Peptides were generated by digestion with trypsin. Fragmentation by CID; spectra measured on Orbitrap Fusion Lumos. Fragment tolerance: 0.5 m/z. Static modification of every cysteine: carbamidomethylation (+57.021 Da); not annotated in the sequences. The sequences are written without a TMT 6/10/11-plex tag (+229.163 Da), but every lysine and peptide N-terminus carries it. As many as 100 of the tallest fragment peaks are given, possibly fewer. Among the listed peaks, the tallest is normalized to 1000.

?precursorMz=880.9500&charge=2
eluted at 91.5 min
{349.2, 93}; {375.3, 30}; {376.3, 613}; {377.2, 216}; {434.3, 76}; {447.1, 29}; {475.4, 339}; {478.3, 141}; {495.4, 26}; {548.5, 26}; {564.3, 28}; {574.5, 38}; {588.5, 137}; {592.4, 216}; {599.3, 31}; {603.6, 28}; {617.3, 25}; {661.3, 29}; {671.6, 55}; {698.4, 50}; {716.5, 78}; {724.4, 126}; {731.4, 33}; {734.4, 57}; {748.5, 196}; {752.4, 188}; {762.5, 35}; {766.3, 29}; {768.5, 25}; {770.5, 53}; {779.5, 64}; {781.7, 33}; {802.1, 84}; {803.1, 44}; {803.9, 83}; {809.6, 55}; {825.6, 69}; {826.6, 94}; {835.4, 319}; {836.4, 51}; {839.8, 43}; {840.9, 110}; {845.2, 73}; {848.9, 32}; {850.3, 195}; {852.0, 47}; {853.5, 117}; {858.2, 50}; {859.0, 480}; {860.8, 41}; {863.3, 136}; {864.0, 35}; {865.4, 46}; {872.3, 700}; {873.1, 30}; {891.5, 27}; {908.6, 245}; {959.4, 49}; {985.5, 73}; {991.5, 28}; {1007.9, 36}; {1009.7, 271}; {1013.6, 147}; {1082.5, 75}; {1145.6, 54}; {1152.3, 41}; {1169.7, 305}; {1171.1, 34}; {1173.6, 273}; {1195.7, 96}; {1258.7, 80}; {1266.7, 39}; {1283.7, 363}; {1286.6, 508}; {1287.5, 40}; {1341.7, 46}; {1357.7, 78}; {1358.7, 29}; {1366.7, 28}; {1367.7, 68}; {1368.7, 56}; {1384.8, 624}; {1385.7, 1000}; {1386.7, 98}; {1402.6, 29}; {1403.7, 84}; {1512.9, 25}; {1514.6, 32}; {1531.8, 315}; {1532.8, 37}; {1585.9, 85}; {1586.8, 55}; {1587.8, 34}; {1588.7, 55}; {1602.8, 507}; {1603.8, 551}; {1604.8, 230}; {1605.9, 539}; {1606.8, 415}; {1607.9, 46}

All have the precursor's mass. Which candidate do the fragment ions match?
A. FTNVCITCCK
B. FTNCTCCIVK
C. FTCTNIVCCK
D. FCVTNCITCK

B

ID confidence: 0.99
Annotation: {"a1": 349.2, "y1": 376.3, "y2": 475.4, "b2": 478.3, "a3": 564.3, "b3-H2O": 574.5, "y3": 588.5, "b3": 592.4, "a4": 724.4, "b4-H2O": 734.4, "y4": 748.5, "b4": 752.4, "b5-H2O": 835.4, "b5": 853.5, "p-H2O^2+": 872.3, "y5-NH3": 891.5, "y5": 908.6, "a6": 985.5, "y6-H2O": 991.5, "y6": 1009.7, "b6": 1013.6, "a7": 1145.6, "y7": 1169.7, "b7": 1173.6, "y8-NH3": 1266.7, "y8": 1283.7, "b8": 1286.6, "b8 iso1": 1287.5, "a9": 1357.7, "y9-H2O": 1366.7, "y9": 1384.8, "b9": 1385.7, "b9 iso1": 1386.7}